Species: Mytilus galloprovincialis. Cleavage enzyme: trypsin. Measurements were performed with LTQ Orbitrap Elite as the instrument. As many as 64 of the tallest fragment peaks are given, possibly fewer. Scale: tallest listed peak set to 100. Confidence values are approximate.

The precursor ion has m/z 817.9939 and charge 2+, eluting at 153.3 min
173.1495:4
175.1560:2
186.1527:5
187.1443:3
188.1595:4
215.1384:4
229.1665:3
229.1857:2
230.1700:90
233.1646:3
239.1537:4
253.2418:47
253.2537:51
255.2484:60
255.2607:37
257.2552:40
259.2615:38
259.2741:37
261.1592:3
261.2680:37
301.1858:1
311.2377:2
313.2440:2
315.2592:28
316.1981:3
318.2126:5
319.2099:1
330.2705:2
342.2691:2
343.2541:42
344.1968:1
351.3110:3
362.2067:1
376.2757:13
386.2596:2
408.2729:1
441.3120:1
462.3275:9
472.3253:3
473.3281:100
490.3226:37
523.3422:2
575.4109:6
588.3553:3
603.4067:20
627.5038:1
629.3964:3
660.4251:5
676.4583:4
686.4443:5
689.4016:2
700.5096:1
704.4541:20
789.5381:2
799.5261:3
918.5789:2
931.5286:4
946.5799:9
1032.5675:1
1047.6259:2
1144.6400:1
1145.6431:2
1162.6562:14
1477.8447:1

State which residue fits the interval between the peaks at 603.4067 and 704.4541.
Delta = 101.0474; match: threonine (T) (residue mass 101.0477).

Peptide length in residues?
Number of residues: 10.

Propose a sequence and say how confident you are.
{"[TMT6plex]-LFLTLETDPK[TMT6plex]": "99%"}

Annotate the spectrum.
cleaved tag = 230.1700 | a1 = 315.2592 | b1 = 343.2541 | int(FLT-H2O) = 344.1968 | int(FLT) = 362.2067 | y1 = 376.2757 | a2 = 462.3275 | y2 = 473.3281 | b2 = 490.3226 | a3 = 575.4109 | y3 = 588.3553 | b3 = 603.4067 | a4 = 676.4583 | b4-H2O = 686.4443 | y4 = 689.4016 | b4 = 704.4541 | b5-H2O = 799.5261 | y6 = 931.5286 | b6 = 946.5799 | y7 = 1032.5675 | b7 = 1047.6259 | b8-H2O = 1144.6400 | b8-H2O isotope = 1145.6431 | b8 = 1162.6562

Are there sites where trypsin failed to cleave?
No, none.